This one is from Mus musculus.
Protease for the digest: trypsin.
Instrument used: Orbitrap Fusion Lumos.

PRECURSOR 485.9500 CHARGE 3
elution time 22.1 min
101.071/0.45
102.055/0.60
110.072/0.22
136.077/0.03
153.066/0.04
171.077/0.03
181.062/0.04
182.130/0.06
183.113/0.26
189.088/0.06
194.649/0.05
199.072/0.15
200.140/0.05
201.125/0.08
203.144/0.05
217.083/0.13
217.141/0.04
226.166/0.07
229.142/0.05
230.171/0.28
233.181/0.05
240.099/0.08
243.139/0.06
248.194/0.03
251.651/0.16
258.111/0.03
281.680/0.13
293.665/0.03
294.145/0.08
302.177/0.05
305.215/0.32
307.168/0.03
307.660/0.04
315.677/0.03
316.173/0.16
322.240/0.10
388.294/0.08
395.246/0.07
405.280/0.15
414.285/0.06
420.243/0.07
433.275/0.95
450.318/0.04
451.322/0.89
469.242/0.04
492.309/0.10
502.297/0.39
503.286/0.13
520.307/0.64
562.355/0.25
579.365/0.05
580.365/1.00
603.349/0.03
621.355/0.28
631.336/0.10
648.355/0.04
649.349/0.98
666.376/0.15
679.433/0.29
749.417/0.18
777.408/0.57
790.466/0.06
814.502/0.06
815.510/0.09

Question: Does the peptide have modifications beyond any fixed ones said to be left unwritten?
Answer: Yes. Mods: a TMTpro tag on the N-terminus and a TMTpro tag on K7.

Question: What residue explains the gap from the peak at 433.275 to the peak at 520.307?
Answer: Subtraction gives 87.032, which matches the residue mass of serine (S) (87.032).

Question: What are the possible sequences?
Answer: [TMTpro]-QSEQVEK[TMTpro] (99%)

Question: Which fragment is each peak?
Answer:
101.071	immonium Q
102.055	immonium E
189.088	internal SE-CO
199.072	internal SE-H2O
217.083	internal SE
226.166	y1++
240.099	internal EQ-H2O
258.111	internal EQ
281.680	y2-H2O++
305.215	tag ion
395.246	y4-H2O++
405.280	a1
433.275	b1
451.322	y1
492.309	a2
502.297	b2-H2O
520.307	b2
562.355	y2-H2O
580.365	y2
621.355	a3
631.336	b3-H2O
649.349	b3
679.433	y3
749.417	a4
777.408	b4
790.466	y4-NH3